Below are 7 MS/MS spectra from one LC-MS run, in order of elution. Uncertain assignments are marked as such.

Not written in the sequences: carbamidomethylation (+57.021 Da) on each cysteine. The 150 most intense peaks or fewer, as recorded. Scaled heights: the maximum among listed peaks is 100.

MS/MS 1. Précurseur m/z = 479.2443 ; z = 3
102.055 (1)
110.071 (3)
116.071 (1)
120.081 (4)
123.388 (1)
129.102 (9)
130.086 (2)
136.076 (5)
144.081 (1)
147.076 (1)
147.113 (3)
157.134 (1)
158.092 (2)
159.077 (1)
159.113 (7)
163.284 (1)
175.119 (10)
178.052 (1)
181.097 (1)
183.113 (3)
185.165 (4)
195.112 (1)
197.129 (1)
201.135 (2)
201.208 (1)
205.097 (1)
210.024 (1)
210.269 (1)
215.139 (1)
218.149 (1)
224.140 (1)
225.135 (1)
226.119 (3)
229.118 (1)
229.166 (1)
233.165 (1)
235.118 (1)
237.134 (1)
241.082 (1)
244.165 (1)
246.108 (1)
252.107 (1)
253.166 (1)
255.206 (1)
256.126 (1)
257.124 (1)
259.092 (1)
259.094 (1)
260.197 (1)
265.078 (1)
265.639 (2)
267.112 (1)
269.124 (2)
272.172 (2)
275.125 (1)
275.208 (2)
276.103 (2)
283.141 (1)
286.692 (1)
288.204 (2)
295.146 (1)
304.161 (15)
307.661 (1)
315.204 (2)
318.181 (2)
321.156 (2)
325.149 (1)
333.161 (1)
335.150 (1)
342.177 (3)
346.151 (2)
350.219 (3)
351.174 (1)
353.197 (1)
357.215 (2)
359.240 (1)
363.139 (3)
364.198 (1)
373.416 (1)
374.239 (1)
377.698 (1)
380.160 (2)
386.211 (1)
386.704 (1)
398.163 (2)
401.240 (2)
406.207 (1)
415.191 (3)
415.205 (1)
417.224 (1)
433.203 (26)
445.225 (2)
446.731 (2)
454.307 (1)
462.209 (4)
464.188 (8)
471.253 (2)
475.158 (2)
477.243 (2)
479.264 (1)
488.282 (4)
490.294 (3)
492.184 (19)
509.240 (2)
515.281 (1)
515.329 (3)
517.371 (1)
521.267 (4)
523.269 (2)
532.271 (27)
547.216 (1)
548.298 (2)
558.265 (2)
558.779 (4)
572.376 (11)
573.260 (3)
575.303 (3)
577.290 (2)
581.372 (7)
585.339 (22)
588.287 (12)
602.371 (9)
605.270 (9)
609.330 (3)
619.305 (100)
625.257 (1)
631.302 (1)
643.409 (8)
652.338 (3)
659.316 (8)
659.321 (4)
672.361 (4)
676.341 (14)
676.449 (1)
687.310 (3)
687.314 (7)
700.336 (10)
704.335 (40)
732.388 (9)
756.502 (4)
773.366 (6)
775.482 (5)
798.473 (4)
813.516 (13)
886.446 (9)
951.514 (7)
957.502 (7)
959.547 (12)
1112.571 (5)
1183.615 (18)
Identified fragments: 102.055 Imm-E; 110.071 Imm-H; 158.092 y1-17; 175.119 y1; 185.165 a2; 229.118 VE internal; 237.134 VH internal; 241.082 EE-18 internal; 259.092 EE internal; 304.161 y2; 350.219 b3; 363.139 HD[Dehydrated]Q internal; 415.191 y3-18; 433.203 y3; 462.209 VHD[Dehydrated]Q internal; 492.184 HD[Dehydrated]QE internal; 532.271 y4; 558.265 b5-17; 619.305 y5; 631.302 b11^2+; 676.341 a6; 687.310 b6-17; 704.335 b6; 732.388 y6; 886.446 b8-18
Candidate sequences:
  LVHD[Dehydrated]QELSVEER (85%)
PTMs: dehydration on D4 | Elemental formula: C61H98N18O22 | Explained intensity: 46% | Taxon: Chlamydomonas reinhardtii

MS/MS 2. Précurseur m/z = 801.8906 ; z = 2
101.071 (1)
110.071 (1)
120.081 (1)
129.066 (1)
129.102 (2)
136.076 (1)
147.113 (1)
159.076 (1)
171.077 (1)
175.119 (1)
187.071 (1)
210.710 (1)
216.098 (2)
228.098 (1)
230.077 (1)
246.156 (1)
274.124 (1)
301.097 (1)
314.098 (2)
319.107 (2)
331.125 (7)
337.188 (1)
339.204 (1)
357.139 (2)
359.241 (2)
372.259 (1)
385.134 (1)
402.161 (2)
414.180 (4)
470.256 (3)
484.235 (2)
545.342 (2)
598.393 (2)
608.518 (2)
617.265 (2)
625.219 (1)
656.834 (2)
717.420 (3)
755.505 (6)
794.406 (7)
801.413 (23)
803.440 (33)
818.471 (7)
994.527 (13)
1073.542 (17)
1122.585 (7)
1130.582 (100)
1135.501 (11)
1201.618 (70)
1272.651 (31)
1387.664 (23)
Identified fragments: 101.071 AG-28 internal; 129.066 AG internal; 159.076 GT internal; 175.119 y1; 187.071 DA internal; 216.098 b2; 230.077 ND internal; 246.156 y2; 314.098 b3-17; 331.125 b3; 357.139 D[Dehydrated]GTT internal; 359.241 y3; 385.134 b4-17; 402.161 b4; 545.342 y5; 717.420 y7; 818.471 y8; 1130.582 y12; 1201.618 y13; 1272.651 y14; 1387.664 y15
Candidate sequences:
  TNDAAGD[Dehydrated]GTTTASVLAR (70%)
  TNDAAGDGT[Dehydrated]TTASVLAR (15%)
Too few site-determining ions to place the modification firmly.

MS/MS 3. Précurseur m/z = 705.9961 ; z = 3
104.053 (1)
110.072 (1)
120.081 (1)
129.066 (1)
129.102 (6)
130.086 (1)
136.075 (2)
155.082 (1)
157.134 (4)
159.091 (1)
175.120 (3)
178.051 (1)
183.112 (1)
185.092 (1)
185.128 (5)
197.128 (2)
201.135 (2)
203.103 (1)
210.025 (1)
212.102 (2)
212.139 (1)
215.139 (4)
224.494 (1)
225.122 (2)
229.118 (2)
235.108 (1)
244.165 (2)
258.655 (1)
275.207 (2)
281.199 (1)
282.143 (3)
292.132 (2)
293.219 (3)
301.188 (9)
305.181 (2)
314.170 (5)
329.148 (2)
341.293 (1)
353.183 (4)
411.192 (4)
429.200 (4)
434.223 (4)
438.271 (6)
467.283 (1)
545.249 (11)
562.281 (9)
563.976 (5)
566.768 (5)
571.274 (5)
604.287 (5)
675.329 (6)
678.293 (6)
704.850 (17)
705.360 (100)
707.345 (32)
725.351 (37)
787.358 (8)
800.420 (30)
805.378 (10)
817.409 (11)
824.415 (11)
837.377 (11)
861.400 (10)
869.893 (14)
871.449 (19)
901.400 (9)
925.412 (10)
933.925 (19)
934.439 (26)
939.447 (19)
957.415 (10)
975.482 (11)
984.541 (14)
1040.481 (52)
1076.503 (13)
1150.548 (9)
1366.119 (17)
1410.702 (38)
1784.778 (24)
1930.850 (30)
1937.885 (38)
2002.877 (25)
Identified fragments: 104.053 Imm-M; 129.102 y1-18; 130.086 y1-17; 136.075 Imm-Y; 157.134 a2; 185.128 b2; 275.207 y2; 314.170 b3; 805.378 y13-64^2+; 837.377 y13^2+; 901.400 y14^2+; 957.415 y15-17^2+; 975.482 y8-64; 1076.503 b9; 1784.778 y14-17; 1930.850 y15; 1937.885 y16-64
Candidate sequences:
  LAEQAERYDEM[Oxidation]VEEMKK at M+1 (45%)
  LAEQAERYDEMVEEM[Oxidation]KK at M+1 (15%)
Too few site-determining ions to place the modification firmly.

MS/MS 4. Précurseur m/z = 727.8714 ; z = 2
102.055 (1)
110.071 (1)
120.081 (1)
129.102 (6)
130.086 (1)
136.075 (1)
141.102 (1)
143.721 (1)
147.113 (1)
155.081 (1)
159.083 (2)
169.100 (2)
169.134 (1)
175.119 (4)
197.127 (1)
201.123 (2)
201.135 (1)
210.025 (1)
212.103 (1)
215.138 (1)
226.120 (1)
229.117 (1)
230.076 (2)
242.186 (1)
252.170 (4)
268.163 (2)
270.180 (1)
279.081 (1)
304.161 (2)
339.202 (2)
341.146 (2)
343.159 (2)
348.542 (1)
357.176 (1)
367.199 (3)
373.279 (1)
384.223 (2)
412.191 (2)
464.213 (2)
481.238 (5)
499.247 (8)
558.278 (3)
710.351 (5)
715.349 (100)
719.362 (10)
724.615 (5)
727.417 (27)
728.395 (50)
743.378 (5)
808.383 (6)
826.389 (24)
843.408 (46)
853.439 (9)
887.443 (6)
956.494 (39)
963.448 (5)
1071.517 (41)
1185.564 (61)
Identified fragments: 102.055 Imm-E; 175.119 y1; 201.123 DI-28 internal; 229.117 DI internal; 230.076 ND internal; 242.186 a2; 252.170 b2-18; 270.180 b2; 304.161 y2; 339.202 IQP internal; 343.159 NDI internal; 357.176 DIQ internal; 367.199 b3-17; 384.223 b3; 481.238 b4-18; 499.247 b4; 715.349 y5; 719.362 parent-17^2+; 826.389 y6-17; 843.408 y6; 956.494 y7; 1071.517 y8; 1185.564 y9
Candidate sequences:
  [Formyl]-LKNDIQPWQER (80%)
  LK[Formyl]NDIQPWQER (5%)
Too few site-determining ions to place the modification firmly.
Taxon: Chlamydomonas reinhardtii

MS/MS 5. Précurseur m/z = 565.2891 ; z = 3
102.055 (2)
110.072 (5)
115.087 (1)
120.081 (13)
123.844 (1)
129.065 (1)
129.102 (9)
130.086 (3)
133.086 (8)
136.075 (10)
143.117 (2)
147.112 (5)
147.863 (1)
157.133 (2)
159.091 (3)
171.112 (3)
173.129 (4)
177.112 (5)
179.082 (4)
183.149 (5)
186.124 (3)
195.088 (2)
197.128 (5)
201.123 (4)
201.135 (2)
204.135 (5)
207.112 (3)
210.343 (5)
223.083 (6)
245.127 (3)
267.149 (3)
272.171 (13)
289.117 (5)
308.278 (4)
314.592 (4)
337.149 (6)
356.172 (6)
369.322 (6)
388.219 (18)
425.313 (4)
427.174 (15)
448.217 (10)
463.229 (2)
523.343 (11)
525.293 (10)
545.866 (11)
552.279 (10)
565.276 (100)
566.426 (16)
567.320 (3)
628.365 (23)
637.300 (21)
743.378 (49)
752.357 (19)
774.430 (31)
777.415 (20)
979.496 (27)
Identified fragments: 110.072 Imm-H; 120.081 Imm-F; 129.102 y1-18; 130.086 y1-17; 147.112 y1; 186.124 y2-18; 195.088 a2; 204.135 y2; 223.083 b2; 356.172 AFH internal; 388.219 y4; 427.174 b4; 637.300 b6; 743.378 y7
Candidate sequences:
  [Formyl]-GHFGPINTVAFHPSGK (35%)

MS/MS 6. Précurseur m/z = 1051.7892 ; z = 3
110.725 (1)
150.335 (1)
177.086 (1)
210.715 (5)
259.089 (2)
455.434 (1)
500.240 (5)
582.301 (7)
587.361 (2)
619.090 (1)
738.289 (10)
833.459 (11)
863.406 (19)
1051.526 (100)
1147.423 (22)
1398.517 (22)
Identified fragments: 177.086 y2; 738.289 b12^2+; 863.406 y9; 1147.423 b9
Candidate sequences:
  SEREEEEEEEQAEAVEEVSAPLSSNTSSA at M+1 (60%)

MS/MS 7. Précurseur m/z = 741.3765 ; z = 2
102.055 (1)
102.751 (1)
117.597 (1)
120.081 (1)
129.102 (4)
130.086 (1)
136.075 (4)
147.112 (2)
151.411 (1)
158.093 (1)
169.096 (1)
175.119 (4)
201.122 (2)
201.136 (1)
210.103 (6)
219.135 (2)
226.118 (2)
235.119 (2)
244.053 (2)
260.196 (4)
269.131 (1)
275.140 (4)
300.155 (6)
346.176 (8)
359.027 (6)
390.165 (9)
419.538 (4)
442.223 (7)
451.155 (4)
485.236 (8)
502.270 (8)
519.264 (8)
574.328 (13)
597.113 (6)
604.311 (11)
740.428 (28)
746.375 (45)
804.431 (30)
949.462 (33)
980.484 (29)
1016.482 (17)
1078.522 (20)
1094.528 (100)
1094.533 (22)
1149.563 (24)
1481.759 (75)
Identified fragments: 120.081 Imm-F; 158.093 y1-17; 175.119 y1; 275.140 b2; 442.223 y9^2+; 502.270 b5; 519.264 y11^2+; 574.328 y6; 604.311 y13^2+; 746.375 y8; 980.484 y10; 1094.533 y12; 1149.563 b12
Candidate sequences:
  [Formyl]-FVIGGPHGDAGLTGR (80%)

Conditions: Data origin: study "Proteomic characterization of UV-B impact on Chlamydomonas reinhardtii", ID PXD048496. Material from Chlamydomonas reinhardtii was analysed. Conditions of this sample: material: cells, membrane-enriched pellet; treatment: UV-B; time: 16 h; medium: High Salt Medium. Proteolysis was carried out with trypsin. The mass spectrometer used for acquisition was Q Exactive HF.